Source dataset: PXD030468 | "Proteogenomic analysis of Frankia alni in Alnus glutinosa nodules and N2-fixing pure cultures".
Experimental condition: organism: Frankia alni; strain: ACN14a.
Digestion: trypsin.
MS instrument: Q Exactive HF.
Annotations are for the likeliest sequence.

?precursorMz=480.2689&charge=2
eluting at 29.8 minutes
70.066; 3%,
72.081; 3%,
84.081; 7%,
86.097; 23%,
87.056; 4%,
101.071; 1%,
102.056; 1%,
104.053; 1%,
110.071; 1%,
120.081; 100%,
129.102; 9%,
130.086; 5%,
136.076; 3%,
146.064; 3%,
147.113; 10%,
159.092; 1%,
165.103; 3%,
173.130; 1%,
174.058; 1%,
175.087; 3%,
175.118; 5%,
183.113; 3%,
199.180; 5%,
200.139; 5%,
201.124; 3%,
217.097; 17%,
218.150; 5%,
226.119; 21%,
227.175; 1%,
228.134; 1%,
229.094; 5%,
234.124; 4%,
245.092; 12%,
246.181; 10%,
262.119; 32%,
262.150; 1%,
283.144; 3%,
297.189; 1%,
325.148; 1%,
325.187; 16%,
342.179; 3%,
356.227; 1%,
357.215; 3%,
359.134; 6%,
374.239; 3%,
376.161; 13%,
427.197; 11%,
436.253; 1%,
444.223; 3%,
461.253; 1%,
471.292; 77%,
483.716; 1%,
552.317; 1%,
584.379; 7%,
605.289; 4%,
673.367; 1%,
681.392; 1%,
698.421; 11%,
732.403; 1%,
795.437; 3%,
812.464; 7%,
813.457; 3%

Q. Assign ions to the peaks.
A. 147.113 (y1 +K), 246.181 (y2 +V), 374.239 (y3 +Q), 471.292 (y4 +P), 584.379 (y5 +I), 698.421 (y6 +N), 812.464 (y7 +N), 262.119 (b2 +FN), 376.161 (b3 +N), 129.102 (y1-H2O), 130.086 (y1-NH3), 356.227 (y3-H2O), 357.215 (y3-NH3), 681.392 (y6-NH3), 795.437 (y7-NH3), 245.092 (b2-NH3), 359.134 (b3-NH3), 234.124 (a2), 200.139 (internal NI-CO), 226.119 (internal PQ), 228.134 (internal NI), 229.094 (internal NN), 325.187 (internal NIP), 342.179 (internal NNI), 70.066 (imm(P)), 72.081 (imm(V)), 84.081 (imm(K-NH3)), 86.097 (imm(L/I)), 87.056 (imm(N)), 101.071 (imm(Q)), 120.081 (imm(F))

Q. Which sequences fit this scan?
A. FNNIPQVK
Match probability: 0.99

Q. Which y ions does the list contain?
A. y1, y2, y3, y4, y5, y6 and y7.